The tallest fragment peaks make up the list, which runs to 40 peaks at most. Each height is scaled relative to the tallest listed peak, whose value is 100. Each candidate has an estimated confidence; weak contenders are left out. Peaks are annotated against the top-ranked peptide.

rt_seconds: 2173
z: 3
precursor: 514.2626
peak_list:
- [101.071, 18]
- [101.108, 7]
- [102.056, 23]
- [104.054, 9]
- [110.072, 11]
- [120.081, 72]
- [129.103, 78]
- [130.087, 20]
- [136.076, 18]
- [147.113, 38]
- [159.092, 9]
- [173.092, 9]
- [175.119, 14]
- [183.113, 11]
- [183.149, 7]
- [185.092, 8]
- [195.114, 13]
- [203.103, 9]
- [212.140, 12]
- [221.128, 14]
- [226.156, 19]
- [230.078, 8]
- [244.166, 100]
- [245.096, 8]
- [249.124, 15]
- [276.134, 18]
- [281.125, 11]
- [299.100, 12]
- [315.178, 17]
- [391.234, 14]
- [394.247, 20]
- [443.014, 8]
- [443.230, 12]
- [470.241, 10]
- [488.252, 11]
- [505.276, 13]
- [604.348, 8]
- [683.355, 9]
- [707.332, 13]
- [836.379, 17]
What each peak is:
- 101.071: imm Q
- 101.108: a1+
- 102.056: imm E
- 120.081: imm F
- 129.103: y1-H2O+
- 130.087: y1-NH3+
- 147.113: y1+
- 212.140: b2-H2O+
- 221.128: internal TF-CO
- 226.156: y2-H2O+
- 230.078: internal DN
- 244.166: y2+
- 249.124: internal TF
- 276.134: internal FQ
- 391.234: y3+
- 488.252: b4-NH3+
- 505.276: b4+
- 604.348: b5+
- 707.332: y6+
- 836.379: y7+
Possible sequences:
- KTFQVTEDNSFPK, high
Calculated monoisotopic mass: 1539.7569 Da
Protein: Leucine--tRNA ligase (leuS, A0AAE6M7K1)

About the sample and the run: Conditions of this sample: material: cell pellet. The enzyme used for digestion was trypsin. The instrument used was Q Exactive.